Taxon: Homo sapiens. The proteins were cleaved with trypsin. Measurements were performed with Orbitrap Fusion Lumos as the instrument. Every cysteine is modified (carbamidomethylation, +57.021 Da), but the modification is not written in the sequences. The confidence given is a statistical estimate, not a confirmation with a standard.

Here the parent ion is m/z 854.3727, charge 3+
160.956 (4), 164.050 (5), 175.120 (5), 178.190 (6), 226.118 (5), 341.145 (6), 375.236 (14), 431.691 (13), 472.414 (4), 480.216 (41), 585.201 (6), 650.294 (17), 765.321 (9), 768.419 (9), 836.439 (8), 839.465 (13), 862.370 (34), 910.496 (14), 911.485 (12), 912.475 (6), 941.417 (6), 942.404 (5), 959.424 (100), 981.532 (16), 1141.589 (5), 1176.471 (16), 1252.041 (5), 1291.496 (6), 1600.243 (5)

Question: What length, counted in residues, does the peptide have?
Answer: Number of residues: 23.

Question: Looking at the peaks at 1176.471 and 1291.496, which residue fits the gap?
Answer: The separation is 115.025, consistent with aspartate (D) at residue mass 115.027.

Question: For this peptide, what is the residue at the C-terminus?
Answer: Arginine, written R.

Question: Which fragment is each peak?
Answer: 175.120 is y(1) +R, 375.236 is y(3) +SL, 650.294 is y(5) +CD, 765.321 is y(6) +D, 862.370 is y(7) +P, 431.691 is y(7) 2+, 959.424 is y(8) +P, 480.216 is y(8) 2+, 1176.471 is y(10) +GC, 1291.496 is y(11) +D, 768.419 is b(7), 839.465 is b(8) +A, 910.496 is b(9) +A, 981.532 is b(10) +A, 1141.589 is b(11) +C, 941.417 is y(8)-H2O, 942.404 is y(8)-NH3, 341.145 is internal-PEN, 585.201 is internal-PPDCD

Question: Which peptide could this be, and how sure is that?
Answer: KLSPENVAAACEDGCPPDCDSLR (confidence 99%)

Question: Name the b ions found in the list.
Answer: b7, b8, b9, b10 and b11.

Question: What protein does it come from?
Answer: Rod cGMP-specific 3',5'-cyclic phosphodiesterase subunit beta (PDE6B, P35913), residues 26 to 48.

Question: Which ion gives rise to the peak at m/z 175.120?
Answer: At m/z 175.120 the ion is y(1), which denotes the last residue (R), charge 1+.